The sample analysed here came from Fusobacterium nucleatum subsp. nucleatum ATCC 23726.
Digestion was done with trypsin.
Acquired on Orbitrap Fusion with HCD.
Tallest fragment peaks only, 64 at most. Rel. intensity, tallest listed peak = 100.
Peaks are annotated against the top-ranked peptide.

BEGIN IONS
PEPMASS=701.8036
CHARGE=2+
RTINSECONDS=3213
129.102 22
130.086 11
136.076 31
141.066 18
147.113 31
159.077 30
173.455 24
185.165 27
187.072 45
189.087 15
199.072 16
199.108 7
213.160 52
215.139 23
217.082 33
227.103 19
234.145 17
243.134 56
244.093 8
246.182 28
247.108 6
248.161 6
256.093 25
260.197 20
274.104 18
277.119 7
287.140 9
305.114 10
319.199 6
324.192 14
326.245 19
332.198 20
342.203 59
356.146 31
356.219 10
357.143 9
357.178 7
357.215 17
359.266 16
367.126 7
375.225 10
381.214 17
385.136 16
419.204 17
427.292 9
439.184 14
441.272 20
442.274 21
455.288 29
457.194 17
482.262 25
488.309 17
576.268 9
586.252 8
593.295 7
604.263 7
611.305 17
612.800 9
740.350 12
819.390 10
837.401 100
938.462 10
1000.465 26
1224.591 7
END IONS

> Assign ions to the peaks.
y_1-18 = 129.102, y_1-17 = 130.086, imm. Y = 136.076, y_1 = 147.113, a_2 = 159.077, b_2 = 187.072, y_2 = 234.145, b_3-18 = 256.093, b_3 = 274.104, int. PEE = 356.146, y_3 = 381.214, b_4-18 = 385.136, y_7^2+ = 419.204, int. PEET = 457.194, y_4 = 482.262, y_5-18 = 593.295, int. PEETF = 604.263, y_5 = 611.305, y_6 = 740.350, y_7-18 = 819.390, y_7 = 837.401, y_8 = 1000.465

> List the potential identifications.
  GESEYPEETFSK, confident

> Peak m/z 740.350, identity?
Ion: y_6. m/z: 740.350. Corresponds to the last 6 residues (EETFSK), charge 1+.

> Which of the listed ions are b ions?
b2 and b3.

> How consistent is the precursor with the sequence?
Calc. m/z 701.8041, error -0.7 ppm.

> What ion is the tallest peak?
Ion y_7 is the peak at m/z 837.401: the last 7 residues (PEETFSK), charge 1+.